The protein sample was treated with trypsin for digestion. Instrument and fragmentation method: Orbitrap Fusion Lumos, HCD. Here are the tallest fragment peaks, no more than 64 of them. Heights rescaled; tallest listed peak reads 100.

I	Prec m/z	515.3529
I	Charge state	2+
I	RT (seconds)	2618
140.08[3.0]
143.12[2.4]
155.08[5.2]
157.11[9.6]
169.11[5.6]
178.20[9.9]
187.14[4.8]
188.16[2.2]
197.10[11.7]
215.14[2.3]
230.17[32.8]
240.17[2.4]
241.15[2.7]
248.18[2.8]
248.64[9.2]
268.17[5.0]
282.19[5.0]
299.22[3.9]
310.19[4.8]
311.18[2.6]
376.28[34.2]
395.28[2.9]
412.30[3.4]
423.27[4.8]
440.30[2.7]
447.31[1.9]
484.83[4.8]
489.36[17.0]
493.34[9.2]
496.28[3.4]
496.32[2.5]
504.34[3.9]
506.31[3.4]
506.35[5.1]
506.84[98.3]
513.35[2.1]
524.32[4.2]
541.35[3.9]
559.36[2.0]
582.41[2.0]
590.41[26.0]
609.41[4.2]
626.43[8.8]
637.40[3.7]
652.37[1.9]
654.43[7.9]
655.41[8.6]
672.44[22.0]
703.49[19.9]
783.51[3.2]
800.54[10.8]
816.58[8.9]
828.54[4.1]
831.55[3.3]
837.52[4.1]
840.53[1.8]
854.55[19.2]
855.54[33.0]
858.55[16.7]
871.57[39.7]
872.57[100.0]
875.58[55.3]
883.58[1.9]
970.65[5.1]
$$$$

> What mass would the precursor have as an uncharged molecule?
That works out to 1028.691 Da: (m/z − 1.00728) × 2.

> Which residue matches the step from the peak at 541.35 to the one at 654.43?
Spacing 113.08 -> leucine or isoleucine (L/I), residue mass 113.08.

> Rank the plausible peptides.
RGILTLK[+229.1629] 0.99

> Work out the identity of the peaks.
y1 at 376.28, y2 at 489.36, y3 at 590.41, y4 at 703.49, y5 at 816.58, b4 at 440.30, b5 at 541.35, b6 at 654.43, b2-NH3 at 197.10, b3-NH3 at 310.19, b4-NH3 at 423.27, b5-NH3 at 524.32, b6-NH3 at 637.40, a3 at 299.22, a4 at 412.30, a5 at 513.35, a6 at 626.43, p-H2O++ at 506.35, p-NH3++ at 506.84, intact tag at 230.17

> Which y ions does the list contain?
y1, y2, y3, y4 and y5.